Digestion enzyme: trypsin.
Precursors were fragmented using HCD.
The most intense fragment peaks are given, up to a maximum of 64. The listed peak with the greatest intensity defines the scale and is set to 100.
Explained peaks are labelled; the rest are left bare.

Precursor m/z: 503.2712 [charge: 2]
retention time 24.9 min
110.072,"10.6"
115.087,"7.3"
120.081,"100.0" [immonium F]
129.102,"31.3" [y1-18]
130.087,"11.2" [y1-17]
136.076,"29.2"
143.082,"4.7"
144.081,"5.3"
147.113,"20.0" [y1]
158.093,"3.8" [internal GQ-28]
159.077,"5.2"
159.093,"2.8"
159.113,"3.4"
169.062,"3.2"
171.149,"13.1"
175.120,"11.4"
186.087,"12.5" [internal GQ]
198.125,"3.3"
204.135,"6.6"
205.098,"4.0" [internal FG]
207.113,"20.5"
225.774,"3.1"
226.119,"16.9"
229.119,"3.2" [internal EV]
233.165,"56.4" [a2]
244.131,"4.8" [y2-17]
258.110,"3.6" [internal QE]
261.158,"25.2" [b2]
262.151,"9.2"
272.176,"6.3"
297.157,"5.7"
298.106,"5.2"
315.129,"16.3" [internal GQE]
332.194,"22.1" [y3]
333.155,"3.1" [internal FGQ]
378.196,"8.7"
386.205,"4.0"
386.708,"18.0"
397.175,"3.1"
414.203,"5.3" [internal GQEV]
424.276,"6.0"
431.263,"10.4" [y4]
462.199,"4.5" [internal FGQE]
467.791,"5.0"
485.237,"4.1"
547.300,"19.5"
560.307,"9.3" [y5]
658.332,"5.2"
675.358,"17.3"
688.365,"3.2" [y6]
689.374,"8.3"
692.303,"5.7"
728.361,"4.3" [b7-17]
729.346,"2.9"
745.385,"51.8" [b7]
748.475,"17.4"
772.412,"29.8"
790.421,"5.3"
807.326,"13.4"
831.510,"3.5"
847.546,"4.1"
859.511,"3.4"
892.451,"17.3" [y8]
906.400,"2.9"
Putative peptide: LFGQEVANK
P(correct): 99%
Molecular formula: C45H72N12O14 | Calculated mass: 1004.5291 Da | Mass error: -1.2 ppm | Backbone bonds with an ion: 8 of 8 | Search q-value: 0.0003 | Measured neutral mass: 1004.528 Da | Residues the ladder does not order: none